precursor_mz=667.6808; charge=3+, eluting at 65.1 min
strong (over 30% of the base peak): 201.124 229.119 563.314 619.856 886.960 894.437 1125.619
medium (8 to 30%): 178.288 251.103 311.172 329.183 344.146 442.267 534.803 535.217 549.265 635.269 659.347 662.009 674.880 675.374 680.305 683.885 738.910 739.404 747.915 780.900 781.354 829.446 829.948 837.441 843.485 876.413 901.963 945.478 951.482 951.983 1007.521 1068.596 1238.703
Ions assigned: {"843.485": "y_7", "1068.596": "y_9", "534.803": "y_9²⁺", "1125.619": "y_10", "563.314": "y_10²⁺", "1238.703": "y_11", "619.856": "y_11²⁺", "683.885": "y_12²⁺", "747.915": "y_13²⁺", "829.446": "y_14²⁺", "886.960": "y_15²⁺", "951.482": "y_16²⁺", "229.119": "b_2", "344.146": "b_3", "635.269": "b_5", "876.413": "b_7", "674.880": "y_12-H2O²⁺", "675.374": "y_12-NH3²⁺", "738.910": "y_13-H2O²⁺", "739.404": "y_13-NH3²⁺", "201.124": "a_2", "662.009": "p-NH3³⁺", "535.217": "int. DYQQ", "829.948": "y_14²⁺ 13C", "951.983": "y_16²⁺ 13C"}
Matches:
- VEDYQQIGPQGHFTLLR - 99%
PTMs: none; Formula: C90H137N25O27; Monoisotopic mass: 2000.0116 Da; Mass error: +4.5 ppm; Protein match: UDP-N-acetylmuramate--L-alanine ligase (murC, P65471); Organism: Escherichia coli; Measured neutral mass: 2000.021 Da

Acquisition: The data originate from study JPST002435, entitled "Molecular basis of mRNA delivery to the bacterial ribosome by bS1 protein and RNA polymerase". Taxon: Escherichia coli. Sample details: fraction: peptide SEC fraction 10. The protease here was trypsin. Instrument = Orbitrap Fusion Lumos; fragmentation = HCD.